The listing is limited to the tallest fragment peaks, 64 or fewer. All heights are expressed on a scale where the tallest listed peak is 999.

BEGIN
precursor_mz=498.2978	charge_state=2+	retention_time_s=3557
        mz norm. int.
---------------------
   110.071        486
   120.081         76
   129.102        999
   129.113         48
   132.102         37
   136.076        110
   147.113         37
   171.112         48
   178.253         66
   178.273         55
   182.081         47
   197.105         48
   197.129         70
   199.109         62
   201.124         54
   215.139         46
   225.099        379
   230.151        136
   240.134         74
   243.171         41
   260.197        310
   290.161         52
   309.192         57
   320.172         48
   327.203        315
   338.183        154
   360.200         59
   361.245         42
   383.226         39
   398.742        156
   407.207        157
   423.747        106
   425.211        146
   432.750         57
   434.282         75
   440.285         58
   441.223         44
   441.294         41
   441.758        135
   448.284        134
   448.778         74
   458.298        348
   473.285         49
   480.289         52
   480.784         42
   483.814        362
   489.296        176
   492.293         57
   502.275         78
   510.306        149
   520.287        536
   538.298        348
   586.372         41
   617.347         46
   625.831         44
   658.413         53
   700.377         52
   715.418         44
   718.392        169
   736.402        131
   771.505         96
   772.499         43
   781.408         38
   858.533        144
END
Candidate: HSISIPTKL
Estimated probability: 0.99
Modifications: none
Molecular formula: C45H78N12O13
Precursor error: -0.1 ppm
Explained intensity: 60%
Bond coverage: 8 of 8
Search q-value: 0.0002
Organism: Homo sapiens
Annotated peaks: {"110.071": "imm H", "132.102": "y1", "171.112": "internal PT-CO", "197.105": "a2", "199.109": "internal PT", "201.124": "internal SI", "225.099": "b2", "230.151": "internal TK", "243.171": "y2-NH3", "260.197": "y2", "309.192": "internal PTK-H2O", "320.172": "b3-H2O", "327.203": "internal PTK", "338.183": "b3", "361.245": "y3", "407.207": "b4-H2O", "423.747": "b8-H2O^2+", "425.211": "b4", "432.750": "b8^2+", "440.285": "y4-H2O", "458.298": "y4", "489.296": "precursor-H2O^2+", "510.306": "a5", "520.287": "b5-H2O", "538.298": "b5", "617.347": "b6-H2O", "658.413": "y6", "718.392": "b7-H2O", "736.402": "b7", "771.505": "y7", "858.533": "y8"}

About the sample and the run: Sample species: Homo sapiens. Recorded for this sample: clinical group: acute myeloid leukemia; extract: HLA-bound peptides (immunoprecipitation). The workflow contained no protease digestion step. The fragmentation method was HCD.